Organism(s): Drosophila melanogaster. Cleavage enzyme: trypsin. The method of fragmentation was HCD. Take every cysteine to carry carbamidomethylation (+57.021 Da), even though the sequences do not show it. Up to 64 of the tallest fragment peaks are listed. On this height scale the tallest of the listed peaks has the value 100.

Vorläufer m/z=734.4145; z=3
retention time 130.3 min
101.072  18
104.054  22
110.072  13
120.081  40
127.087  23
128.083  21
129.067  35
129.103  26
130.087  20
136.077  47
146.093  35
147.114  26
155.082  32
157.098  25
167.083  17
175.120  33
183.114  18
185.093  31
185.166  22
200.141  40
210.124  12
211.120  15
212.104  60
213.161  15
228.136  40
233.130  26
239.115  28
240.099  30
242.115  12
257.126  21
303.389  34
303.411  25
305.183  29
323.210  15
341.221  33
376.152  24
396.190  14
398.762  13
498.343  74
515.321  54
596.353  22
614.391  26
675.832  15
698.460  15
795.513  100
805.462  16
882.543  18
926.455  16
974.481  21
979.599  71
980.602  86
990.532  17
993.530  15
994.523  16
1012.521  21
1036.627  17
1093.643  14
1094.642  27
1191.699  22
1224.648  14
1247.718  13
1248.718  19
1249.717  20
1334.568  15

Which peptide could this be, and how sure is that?
QVLLGPGSAMGPGGPSPSLPLIR (firm, 99%)

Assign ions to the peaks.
{"101.07": "a1", "104.05": "immonium M", "175.12": "y1", "200.14": "a2", "210.12": "b2-18", "212.10": "int(GPG)", "228.14": "b2", "242.12": "int(PGS)", "323.21": "b3-18", "341.22": "b3", "396.19": "int(PGGPS)", "498.34": "y4", "698.46": "y6", "795.51": "y7", "805.46": "b9-18", "882.54": "y8", "979.60": "y9", "980.60": "y9 M+1", "993.53": "b11-18", "1036.63": "y10", "1093.64": "y11", "1247.72": "y13", "1248.72": "y13 M+1", "1249.72": "y13 M+2"}

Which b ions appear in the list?
b2 and b3.